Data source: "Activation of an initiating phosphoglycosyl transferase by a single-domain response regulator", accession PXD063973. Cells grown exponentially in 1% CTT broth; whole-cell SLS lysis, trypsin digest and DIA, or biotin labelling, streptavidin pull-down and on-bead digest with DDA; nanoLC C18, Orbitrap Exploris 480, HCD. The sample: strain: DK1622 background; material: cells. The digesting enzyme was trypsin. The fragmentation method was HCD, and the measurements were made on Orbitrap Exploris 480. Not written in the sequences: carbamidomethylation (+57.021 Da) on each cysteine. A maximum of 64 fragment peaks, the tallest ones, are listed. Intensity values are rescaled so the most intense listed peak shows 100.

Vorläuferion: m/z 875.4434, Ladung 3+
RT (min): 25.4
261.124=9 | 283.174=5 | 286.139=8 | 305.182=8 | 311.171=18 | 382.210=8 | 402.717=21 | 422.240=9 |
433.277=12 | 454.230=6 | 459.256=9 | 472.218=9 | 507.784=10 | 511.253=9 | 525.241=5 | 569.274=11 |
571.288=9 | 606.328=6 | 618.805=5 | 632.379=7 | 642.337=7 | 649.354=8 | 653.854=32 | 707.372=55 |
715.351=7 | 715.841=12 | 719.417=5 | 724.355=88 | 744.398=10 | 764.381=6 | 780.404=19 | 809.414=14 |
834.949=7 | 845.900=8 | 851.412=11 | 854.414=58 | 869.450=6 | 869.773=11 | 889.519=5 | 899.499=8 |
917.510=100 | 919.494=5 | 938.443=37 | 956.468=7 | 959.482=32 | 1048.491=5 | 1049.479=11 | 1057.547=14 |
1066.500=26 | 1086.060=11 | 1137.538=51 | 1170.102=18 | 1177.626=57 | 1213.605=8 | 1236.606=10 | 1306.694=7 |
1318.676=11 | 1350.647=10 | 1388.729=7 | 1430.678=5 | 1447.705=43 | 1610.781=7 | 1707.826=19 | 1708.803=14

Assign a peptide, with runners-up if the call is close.
TPSPAGPVPIPYPNVAQSSDTDKGTK 0.98

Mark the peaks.
* 917.510 = b10
* 724.355 = y14(2+)
* 854.414 = y16(2+)
* 1177.626 = b12
* 707.372 = b8
* 1137.538 = y11
* 1447.705 = y14
* 938.443 = y9
* 959.482 = y18(2+)
* 1066.500 = y10
* 780.404 = y23(3+)
* 1707.826 = y16
* 1170.102 = y23(2+)
* 311.171 = int. PNV
* 809.414 = y24(3+)
* 1057.547 = y20(2+)
* 433.277 = y4
* 715.841 = y14-NH3(2+)
* 1049.479 = y10-NH3
* 851.412 = y8
* 569.274 = y11(2+)
* 869.773 = prec-NH3(3+)
* 1086.060 = y21(2+)
* 1236.606 = y12
* 1350.647 = y13
* 511.253 = b6
* 472.218 = int. PYPN
* 261.124 = int. PY
* 571.288 = int. PYPNV
* 422.240 = int. PAGPV
* 305.182 = y3
* 649.354 = y6
* 382.210 = int. PNVA
* 899.499 = b10-H2O
* 1213.605 = y24(2+)
* 286.139 = b3
* 845.900 = y16-NH3(2+)
* 1610.781 = y15
* 715.351 = y14-H2O(2+)
* 1388.729 = b14
* 454.230 = b5
* 869.450 = prec-H2O(3+)
* 764.381 = y7
* 889.519 = a10
* 618.805 = y12(2+)
* 1430.678 = y14-NH3
* 1048.491 = y10-H2O
* 525.241 = y10-NH3(2+)